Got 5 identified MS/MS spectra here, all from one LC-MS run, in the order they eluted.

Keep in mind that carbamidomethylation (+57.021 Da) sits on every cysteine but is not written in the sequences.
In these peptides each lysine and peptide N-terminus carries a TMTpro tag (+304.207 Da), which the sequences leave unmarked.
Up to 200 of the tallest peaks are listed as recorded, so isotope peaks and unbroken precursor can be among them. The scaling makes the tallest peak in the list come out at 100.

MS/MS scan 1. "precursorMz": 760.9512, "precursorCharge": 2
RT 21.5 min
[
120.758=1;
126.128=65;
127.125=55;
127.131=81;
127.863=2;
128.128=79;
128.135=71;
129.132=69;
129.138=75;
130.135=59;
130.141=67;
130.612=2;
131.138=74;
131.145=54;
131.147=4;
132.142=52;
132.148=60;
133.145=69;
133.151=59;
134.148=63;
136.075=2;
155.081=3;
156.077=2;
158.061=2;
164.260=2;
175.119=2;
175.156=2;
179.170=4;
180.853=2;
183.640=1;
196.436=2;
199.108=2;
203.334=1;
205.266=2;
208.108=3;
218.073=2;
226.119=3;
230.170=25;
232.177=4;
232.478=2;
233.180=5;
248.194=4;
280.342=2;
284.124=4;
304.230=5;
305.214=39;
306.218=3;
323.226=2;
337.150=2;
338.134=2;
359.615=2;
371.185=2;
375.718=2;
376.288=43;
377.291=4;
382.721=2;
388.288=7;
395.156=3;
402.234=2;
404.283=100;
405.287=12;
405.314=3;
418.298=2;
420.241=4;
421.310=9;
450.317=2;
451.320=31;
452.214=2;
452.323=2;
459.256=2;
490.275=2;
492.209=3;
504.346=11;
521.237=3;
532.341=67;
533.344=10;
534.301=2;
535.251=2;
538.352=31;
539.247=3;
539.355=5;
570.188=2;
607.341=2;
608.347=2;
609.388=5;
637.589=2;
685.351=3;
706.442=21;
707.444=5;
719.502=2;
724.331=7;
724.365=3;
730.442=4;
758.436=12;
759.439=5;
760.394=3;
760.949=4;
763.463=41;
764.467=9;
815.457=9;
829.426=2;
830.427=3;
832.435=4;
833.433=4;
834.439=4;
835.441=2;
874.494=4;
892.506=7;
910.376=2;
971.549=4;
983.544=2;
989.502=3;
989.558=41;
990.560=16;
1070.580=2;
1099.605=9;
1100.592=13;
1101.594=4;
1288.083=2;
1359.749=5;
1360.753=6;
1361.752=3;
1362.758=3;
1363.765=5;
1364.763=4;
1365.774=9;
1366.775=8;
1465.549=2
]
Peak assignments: y1 (451.320) | y2 (538.352) | y3 (609.388) | y4 (706.442) | y5 (763.463) | y6 (892.506) | y7 (989.558) | b1 (404.283) | b2 (532.341) | b4 (758.436) | b5 (815.457) | b7 (983.544) | b8 (1070.580) | y6-H2O (874.494) | y7-H2O (971.549) | y8-H2O (1099.605) | y8-NH3 (1100.592) | a1 (376.288) | a2 (504.346) | a4 (730.442) | precursor++ (760.949) | int(GP) (155.081) | int(QP) (226.119) | int(PEG) (284.124) | int(PEGPA) (452.214) | int(PEGPAS) (539.247) | cleaved tag (305.214) | tag reporter (126.128) | tag reporter (127.125) | tag reporter (127.131) | tag reporter (128.128) | tag reporter (128.135) | tag reporter (129.132) | tag reporter (129.138) | tag reporter (130.135) | tag reporter (130.141) | tag reporter (131.138) | tag reporter (131.145) | tag reporter (131.147) | tag reporter (132.142) | tag reporter (132.148) | tag reporter (133.145) | tag reporter (133.151) | tag reporter (134.148) | cleaved tag isotope (306.218) | a1 isotope (377.291) | b1 isotope (405.287) | y1 isotope (452.323) | b2 isotope (533.344) | y2 isotope (539.355) | y4 isotope (707.444) | b4 isotope (759.439) | y5 isotope (764.467) | y7 isotope (990.560) | y8-NH3 isotope (1101.594)
Candidate: VQPEGPASK [high]
Precursor neutral mass: 1519.888 Da; Order not shown by the fragments: none

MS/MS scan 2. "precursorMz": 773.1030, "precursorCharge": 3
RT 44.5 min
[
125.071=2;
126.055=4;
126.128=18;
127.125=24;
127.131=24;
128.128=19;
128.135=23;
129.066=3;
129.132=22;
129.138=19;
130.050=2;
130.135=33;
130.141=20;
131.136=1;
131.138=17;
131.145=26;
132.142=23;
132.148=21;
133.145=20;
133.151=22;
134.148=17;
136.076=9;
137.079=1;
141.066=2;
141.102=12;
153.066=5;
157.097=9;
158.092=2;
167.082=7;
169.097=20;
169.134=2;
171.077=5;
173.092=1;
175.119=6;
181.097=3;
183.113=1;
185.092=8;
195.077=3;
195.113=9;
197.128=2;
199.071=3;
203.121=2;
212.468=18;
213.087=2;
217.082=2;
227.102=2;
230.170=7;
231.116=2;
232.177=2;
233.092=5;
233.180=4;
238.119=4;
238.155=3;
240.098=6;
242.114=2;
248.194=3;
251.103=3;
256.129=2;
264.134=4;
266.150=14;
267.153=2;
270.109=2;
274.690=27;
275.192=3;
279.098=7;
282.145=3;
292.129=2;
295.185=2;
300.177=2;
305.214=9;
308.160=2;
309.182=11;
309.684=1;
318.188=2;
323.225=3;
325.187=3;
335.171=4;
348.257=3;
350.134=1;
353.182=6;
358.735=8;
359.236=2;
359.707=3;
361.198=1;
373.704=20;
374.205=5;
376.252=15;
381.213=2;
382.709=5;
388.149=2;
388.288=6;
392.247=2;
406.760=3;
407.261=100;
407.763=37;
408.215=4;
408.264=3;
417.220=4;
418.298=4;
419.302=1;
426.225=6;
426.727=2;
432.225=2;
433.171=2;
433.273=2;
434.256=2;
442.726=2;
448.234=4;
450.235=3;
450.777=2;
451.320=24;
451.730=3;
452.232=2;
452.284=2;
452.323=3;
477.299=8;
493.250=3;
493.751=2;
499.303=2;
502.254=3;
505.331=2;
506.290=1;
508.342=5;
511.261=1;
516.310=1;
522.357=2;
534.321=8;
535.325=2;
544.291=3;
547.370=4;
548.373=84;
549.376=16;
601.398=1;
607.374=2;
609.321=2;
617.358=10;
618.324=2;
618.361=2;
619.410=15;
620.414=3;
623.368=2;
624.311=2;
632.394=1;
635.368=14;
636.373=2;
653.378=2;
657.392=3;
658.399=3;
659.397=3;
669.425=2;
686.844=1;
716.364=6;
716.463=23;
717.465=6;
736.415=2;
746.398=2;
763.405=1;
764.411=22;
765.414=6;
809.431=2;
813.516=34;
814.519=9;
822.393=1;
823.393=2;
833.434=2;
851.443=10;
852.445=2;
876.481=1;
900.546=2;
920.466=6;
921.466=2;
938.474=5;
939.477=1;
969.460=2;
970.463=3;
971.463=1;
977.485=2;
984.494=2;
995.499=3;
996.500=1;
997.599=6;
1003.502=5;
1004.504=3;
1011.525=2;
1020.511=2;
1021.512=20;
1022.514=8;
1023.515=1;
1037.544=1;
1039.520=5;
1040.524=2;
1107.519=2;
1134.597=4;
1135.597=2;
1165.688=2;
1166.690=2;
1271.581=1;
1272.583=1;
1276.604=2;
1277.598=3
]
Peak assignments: y1 (451.320) | y2 (548.373) | y2++ (274.690) | y3 (619.410) | y4 (716.463) | y4++ (358.735) | y5 (813.516) | y5++ (407.261) | y6 (900.546) | y6++ (450.777) | y7 (997.599) | y7++ (499.303) | y9 (1165.688) | b1 (376.252) | b2 (477.299) | b3 (534.321) | b4 (635.368) | b5 (764.411) | b6 (851.443) | b7 (938.474) | b8 (1039.520) | y3-H2O (601.398) | b3-H2O (516.310) | b4-H2O (617.358) | b5-H2O (746.398) | b6-H2O (833.434) | b7-H2O (920.466) | b8-H2O (1021.512) | b9-H2O (1134.597) | a1 (348.257) | a4 (607.374) | a5 (736.415) | a8 (1011.525) | int(PA-CO) (141.102) | int(PS-CO) (157.097) | int(PS-H2O) (167.082) | int(PA) (169.097) | int(PS) (185.092) | int(PP) (195.113) | int(ES-H2O) (199.071) | int(ES) (217.082) | int(APS-H2O) (238.119) | int(APS) (256.129) | int(PSP-H2O) (264.134) | int(PAP) (266.150) | int(PSP) (282.145) | int(PAPS) (353.182) | int(PAPSP) (450.235) | cleaved tag (305.214) | tag reporter (126.128) | tag reporter (127.125) | tag reporter (127.131) | tag reporter (128.128) | tag reporter (128.135) | tag reporter (129.132) | tag reporter (129.138) | tag reporter (130.135) | tag reporter (130.141) | tag reporter (131.136) | tag reporter (131.138) | tag reporter (131.145) | tag reporter (132.142) | tag reporter (132.148) | tag reporter (133.145) | tag reporter (133.151) | tag reporter (134.148) | int(PAP) isotope (267.153) | y2++ isotope (275.192) | y4++ isotope (359.236) | y5++ isotope (407.763) | y5++ 2nd isotope (408.264) | b3 isotope (535.325) | y2 isotope (549.376) | b4-H2O isotope (618.361) | y3 isotope (620.414) | b4 isotope (636.373) | y4 isotope (717.465) | b5 isotope (765.414) | y5 isotope (814.519) | b6 isotope (852.445) | b7-H2O isotope (921.466) | b7 isotope (939.477) | b8-H2O isotope (1022.514) | b8-H2O 2nd isotope (1023.515) | b8 isotope (1040.524) | b9-H2O isotope (1135.597) | y9 isotope (1166.690)
Candidate: ATGTESSTIPAPSPPAPK [high]
Precursor neutral mass: 2316.287 Da; Order not shown by the fragments: P10-A11

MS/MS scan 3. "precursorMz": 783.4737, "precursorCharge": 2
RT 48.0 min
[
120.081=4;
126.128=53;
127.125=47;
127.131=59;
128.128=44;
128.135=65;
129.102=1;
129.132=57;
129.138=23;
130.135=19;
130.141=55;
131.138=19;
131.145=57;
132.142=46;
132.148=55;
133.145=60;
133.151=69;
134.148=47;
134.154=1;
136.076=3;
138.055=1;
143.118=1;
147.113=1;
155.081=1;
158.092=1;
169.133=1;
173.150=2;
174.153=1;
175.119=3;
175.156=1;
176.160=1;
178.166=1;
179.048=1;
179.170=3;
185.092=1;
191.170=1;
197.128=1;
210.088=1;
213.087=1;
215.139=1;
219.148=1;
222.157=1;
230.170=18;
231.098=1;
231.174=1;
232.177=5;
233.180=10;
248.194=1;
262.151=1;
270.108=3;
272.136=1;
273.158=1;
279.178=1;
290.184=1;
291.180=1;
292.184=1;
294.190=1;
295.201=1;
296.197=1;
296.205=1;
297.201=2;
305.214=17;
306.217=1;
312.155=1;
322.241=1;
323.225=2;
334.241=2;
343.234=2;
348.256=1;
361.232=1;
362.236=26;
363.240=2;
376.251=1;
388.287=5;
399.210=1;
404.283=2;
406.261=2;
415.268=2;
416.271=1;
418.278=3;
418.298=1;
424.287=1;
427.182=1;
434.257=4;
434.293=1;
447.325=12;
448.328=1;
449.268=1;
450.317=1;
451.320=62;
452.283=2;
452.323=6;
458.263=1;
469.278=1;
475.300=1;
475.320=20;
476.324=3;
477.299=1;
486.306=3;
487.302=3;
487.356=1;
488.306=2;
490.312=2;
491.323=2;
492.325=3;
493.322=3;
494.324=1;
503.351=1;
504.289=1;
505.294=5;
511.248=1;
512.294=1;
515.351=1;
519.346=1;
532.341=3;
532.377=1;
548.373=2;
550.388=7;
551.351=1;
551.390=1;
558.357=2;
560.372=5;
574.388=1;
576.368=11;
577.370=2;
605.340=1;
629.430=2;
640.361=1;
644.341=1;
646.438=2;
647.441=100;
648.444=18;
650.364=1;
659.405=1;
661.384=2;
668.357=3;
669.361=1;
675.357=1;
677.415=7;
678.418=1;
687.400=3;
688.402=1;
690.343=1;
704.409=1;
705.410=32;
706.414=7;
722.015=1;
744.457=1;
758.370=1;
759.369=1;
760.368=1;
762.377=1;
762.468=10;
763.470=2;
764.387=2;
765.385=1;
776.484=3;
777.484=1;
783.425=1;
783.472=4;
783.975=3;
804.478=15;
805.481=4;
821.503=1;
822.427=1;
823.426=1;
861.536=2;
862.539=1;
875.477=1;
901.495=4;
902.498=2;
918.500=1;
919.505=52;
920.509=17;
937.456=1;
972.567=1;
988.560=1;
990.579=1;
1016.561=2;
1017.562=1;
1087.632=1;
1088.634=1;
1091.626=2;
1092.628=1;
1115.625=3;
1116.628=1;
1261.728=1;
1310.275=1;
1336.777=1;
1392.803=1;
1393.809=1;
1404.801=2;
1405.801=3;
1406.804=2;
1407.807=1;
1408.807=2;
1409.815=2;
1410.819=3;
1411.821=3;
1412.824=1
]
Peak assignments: y1 (451.320) | y2 (550.388) | y3 (647.441) | y4 (762.468) | y5 (861.536) | y6 (990.579) | y7 (1091.626) | b1 (362.236) | b2 (475.320) | b3 (576.368) | b4 (705.410) | b5 (804.478) | b6 (919.505) | b7 (1016.561) | b8 (1115.625) | y1-NH3 (434.293) | y2-H2O (532.377) | y3-H2O (629.430) | y4-H2O (744.457) | y6-H2O (972.567) | b3-H2O (558.357) | b4-H2O (687.400) | b6-H2O (901.495) | a1 (334.241) | a2 (447.325) | a3 (548.373) | a4 (677.415) | a5 (776.484) | a7 (988.560) | a8 (1087.632) | precursor++ (783.472) | int(PV-CO) (169.133) | int(DP-CO) (185.092) | int(PV) (197.128) | int(DP) (213.087) | int(LT) (215.139) | int(TE) (231.098) | int(VDP) (312.155) | cleaved tag (305.214) | tag reporter (126.128) | tag reporter (127.125) | tag reporter (127.131) | tag reporter (128.128) | tag reporter (128.135) | tag reporter (129.132) | tag reporter (129.138) | tag reporter (130.135) | tag reporter (130.141) | tag reporter (131.138) | tag reporter (131.145) | tag reporter (132.142) | tag reporter (132.148) | tag reporter (133.145) | tag reporter (133.151) | tag reporter (134.148) | tag reporter (134.154) | cleaved tag isotope (306.217) | b1 isotope (363.240) | a2 isotope (448.328) | y1 isotope (452.323) | b2 isotope (476.324) | y2 isotope (551.390) | b3 isotope (577.370) | y3 isotope (648.444) | a4 isotope (678.418) | b4-H2O isotope (688.402) | b4 isotope (706.414) | y4 isotope (763.470) | a5 isotope (777.484) | precursor++ isotope (783.975) | b5 isotope (805.481) | y5 isotope (862.539) | b6-H2O isotope (902.498) | b6 isotope (920.509) | b7 isotope (1017.562) | a8 isotope (1088.634) | y7 isotope (1092.628) | b8 isotope (1116.628)
Candidate: GLTEVDPVK [high]
Precursor neutral mass: 1564.933 Da; Order not shown by the fragments: none

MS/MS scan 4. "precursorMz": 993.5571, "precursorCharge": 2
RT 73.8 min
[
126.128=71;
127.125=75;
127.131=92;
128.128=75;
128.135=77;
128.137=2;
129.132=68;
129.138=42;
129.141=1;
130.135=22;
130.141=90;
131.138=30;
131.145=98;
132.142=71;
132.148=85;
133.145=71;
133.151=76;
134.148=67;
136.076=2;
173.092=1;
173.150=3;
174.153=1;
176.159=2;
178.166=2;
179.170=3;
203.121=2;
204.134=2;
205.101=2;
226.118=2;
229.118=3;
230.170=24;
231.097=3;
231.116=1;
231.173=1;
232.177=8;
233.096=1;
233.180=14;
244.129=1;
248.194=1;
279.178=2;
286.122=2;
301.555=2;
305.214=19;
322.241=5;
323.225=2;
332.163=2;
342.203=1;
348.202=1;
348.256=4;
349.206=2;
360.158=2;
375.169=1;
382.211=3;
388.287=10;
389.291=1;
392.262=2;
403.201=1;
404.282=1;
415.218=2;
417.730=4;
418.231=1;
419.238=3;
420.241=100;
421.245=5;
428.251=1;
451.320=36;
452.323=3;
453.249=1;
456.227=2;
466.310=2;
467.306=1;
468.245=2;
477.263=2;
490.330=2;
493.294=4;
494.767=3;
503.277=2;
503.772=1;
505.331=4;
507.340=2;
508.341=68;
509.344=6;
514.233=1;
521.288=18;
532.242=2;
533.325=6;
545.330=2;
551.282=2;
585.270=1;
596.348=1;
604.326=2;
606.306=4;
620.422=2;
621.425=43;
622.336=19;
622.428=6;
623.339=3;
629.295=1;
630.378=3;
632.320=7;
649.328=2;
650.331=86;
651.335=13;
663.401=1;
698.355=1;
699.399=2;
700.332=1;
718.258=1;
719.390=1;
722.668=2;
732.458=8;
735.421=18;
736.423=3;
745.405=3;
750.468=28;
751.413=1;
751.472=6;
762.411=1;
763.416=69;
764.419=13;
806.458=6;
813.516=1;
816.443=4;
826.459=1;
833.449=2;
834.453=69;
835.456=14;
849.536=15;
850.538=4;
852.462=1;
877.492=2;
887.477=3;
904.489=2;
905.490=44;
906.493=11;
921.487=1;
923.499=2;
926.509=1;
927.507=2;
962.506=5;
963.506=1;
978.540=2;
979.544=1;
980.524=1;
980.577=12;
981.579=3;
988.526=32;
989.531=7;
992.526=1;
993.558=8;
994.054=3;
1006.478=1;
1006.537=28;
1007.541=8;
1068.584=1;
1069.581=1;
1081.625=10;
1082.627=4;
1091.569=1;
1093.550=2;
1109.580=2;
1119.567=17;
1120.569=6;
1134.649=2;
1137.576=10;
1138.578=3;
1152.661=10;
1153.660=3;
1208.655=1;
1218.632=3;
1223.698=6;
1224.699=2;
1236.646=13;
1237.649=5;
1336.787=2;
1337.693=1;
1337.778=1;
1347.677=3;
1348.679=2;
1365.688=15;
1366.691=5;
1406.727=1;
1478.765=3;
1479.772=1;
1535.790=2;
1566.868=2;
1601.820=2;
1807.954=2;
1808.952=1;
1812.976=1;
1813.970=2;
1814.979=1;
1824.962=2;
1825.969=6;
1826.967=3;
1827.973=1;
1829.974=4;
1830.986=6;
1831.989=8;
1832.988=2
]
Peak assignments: y1 (451.320) | y2 (508.341) | y3 (621.425) | y4 (750.468) | y5 (849.536) | y6 (980.577) | y7 (1081.625) | y8 (1152.661) | y9 (1223.698) | y10 (1336.787) | y12 (1566.868) | b1 (420.241) | b2 (521.288) | b3 (650.331) | b4 (763.416) | b5 (834.453) | b6 (905.490) | b7 (1006.537) | b8 (1137.576) | b9 (1236.646) | b10 (1365.688) | b11 (1478.765) | b12 (1535.790) | y2-H2O (490.330) | y4-H2O (732.458) | y8-H2O (1134.649) | b2-H2O (503.277) | b3-H2O (632.320) | b4-H2O (745.405) | b5-H2O (816.443) | b6-H2O (887.477) | b7-H2O (988.526) | b8-H2O (1119.567) | b9-H2O (1218.632) | b10-H2O (1347.677) | a2 (493.294) | a3 (622.336) | a4 (735.421) | a5 (806.458) | a6 (877.492) | a7 (978.540) | a8 (1109.580) | a9 (1208.655) | a10 (1337.693) | precursor++ (993.558) | int(AT) (173.092) | int(MV-CO) (203.121) | int(TM-CO) (205.101) | int(AAT-H2O) (226.118) | int(VE) (229.118) | int(TE) (231.097) | int(MV) (231.116) | int(TM) (233.096) | int(AAT) (244.129) | int(TMV) (332.163) | int(VEL) (342.203) | int(MVE) (360.158) | int(AATM) (375.169) | int(ATMV) (403.201) | int(TELA) (415.218) | cleaved tag (305.214) | tag reporter (126.128) | tag reporter (127.125) | tag reporter (127.131) | tag reporter (128.128) | tag reporter (128.135) | tag reporter (128.137) | tag reporter (129.132) | tag reporter (129.138) | tag reporter (129.141) | tag reporter (130.135) | tag reporter (130.141) | tag reporter (131.138) | tag reporter (131.145) | tag reporter (132.142) | tag reporter (132.148) | tag reporter (133.145) | tag reporter (133.151) | tag reporter (134.148) | b1 isotope (421.245) | y1 isotope (452.323) | y2 isotope (509.344) | y3 isotope (622.428) | a3 isotope (623.339) | b3 isotope (651.335) | a4 isotope (736.423) | y4 isotope (751.472) | b4 isotope (764.419) | b5 isotope (835.456) | y5 isotope (850.538) | b6 isotope (906.493) | a7 isotope (979.544) | y6 isotope (981.579) | b7-H2O isotope (989.531) | precursor++ isotope (994.054) | b7 isotope (1007.541) | y7 isotope (1082.627) | b8-H2O isotope (1120.569) | b8 isotope (1138.578) | y8 isotope (1153.660) | y9 isotope (1224.699) | b9 isotope (1237.649) | b10-H2O isotope (1348.679) | b10 isotope (1366.691) | b11 isotope (1479.772)
Candidate: DTELAATMVELGK [high]
Precursor neutral mass: 1985.100 Da; Order not shown by the fragments: none

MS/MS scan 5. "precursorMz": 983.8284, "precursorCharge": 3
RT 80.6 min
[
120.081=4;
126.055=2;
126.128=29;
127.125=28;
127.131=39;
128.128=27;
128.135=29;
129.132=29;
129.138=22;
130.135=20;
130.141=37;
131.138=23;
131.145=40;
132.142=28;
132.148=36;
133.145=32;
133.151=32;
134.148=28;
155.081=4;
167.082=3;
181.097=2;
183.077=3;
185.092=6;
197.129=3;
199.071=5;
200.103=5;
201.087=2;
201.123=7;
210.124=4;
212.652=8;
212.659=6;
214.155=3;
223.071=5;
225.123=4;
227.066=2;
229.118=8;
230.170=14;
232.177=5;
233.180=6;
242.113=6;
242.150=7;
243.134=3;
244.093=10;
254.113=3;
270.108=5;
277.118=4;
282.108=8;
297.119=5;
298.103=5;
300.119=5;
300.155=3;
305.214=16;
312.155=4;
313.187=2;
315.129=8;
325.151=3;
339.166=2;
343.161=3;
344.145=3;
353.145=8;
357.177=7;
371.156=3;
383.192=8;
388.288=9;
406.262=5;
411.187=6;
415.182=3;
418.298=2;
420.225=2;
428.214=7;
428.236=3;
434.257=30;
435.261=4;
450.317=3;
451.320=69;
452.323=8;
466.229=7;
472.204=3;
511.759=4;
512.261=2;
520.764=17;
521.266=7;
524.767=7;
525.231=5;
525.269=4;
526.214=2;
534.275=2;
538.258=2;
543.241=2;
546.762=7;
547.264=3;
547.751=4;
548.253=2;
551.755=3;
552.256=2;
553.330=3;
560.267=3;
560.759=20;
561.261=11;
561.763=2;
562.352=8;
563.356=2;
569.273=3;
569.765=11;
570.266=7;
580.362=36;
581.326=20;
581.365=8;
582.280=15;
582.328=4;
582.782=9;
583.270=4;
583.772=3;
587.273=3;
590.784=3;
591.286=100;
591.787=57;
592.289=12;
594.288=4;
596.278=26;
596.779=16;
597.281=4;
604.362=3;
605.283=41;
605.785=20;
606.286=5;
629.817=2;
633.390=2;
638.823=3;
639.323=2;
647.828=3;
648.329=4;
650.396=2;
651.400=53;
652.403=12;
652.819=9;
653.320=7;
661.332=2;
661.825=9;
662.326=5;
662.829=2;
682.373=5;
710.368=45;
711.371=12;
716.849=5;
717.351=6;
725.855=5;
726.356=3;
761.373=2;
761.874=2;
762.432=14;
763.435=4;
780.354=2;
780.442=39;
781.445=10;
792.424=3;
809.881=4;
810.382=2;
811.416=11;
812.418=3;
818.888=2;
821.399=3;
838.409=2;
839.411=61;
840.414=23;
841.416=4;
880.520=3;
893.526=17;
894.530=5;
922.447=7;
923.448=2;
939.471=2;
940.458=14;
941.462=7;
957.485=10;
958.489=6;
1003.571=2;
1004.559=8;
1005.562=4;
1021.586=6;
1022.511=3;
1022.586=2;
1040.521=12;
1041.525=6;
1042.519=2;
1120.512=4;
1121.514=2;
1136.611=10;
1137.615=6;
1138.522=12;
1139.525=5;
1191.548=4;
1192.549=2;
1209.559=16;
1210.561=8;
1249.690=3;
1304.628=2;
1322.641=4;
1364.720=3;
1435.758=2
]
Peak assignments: y1 (451.320) | y2 (580.362) | y3 (651.400) | y4 (780.442) | y5 (893.526) | y6 (1021.586) | y7 (1136.611) | y8 (1249.690) | y9 (1364.720) | y10 (1435.758) | b1 (434.257) | b2 (581.326) | b3 (710.368) | b4 (839.411) | b5 (940.458) | y2-H2O (562.352) | y3-H2O (633.390) | y4-H2O (762.432) | y6-H2O (1003.571) | y6-NH3 (1004.559) | b4-H2O (821.399) | b5-H2O (922.447) | b7-CH4SO (1138.522) | b8-CH4SO (1209.559) | b9-CH4SO (1322.641) | a1 (406.262) | a2 (553.330) | a3 (682.373) | a4 (811.416) | int(EA-H2O) (183.077) | int(QA) (200.103) | int(EA) (201.087) | int(DI-CO) (201.123) | int(LQ-CO) (214.155) | int(LE-H2O) (225.123) | int(DI) (229.118) | int(LQ) (242.150) | int(LE) (243.134) | int(DQ) (244.093) | int(FE) (277.118) | int(DAL) (300.155) | int(ALQ) (313.187) | int(QAD) (315.129) | int(DID) (344.145) | int(IDQ) (357.177) | int(ADID) (415.182) | int(DALQ) (428.214) | int(DIDQ) (472.204) | immonium F (120.081) | cleaved tag (305.214) | tag reporter (126.128) | tag reporter (127.125) | tag reporter (127.131) | tag reporter (128.128) | tag reporter (128.135) | tag reporter (129.132) | tag reporter (129.138) | tag reporter (130.135) | tag reporter (130.141) | tag reporter (131.138) | tag reporter (131.145) | tag reporter (132.142) | tag reporter (132.148) | tag reporter (133.145) | tag reporter (133.151) | tag reporter (134.148) | b1 isotope (435.261) | y1 isotope (452.323) | y2-H2O isotope (563.356) | y2 isotope (581.365) | b2 isotope (582.328) | y3 isotope (652.403) | b3 isotope (711.371) | y4-H2O isotope (763.435) | y4 isotope (781.445) | a4 isotope (812.418) | b4 isotope (840.414) | b4 2nd isotope (841.416) | y5 isotope (894.530) | b5-H2O isotope (923.448) | b5 isotope (941.462) | y6-NH3 isotope (1005.562) | y6 isotope (1022.586) | y7 isotope (1137.615) | b7-CH4SO isotope (1139.525) | b8-CH4SO isotope (1210.561)
Candidate: EFEETM[Oxidation]DALQADIDQLEAEK [fairly high]
Precursor neutral mass: 2948.463 Da; Order not shown by the fragments: M6-Q10

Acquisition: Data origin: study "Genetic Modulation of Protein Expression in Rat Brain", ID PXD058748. The material is from Rattus norvegicus. Experimental condition: material: whole brain. Enzyme used for proteolysis: trypsin. Fragmentation by HCD; spectra measured on Orbitrap Fusion.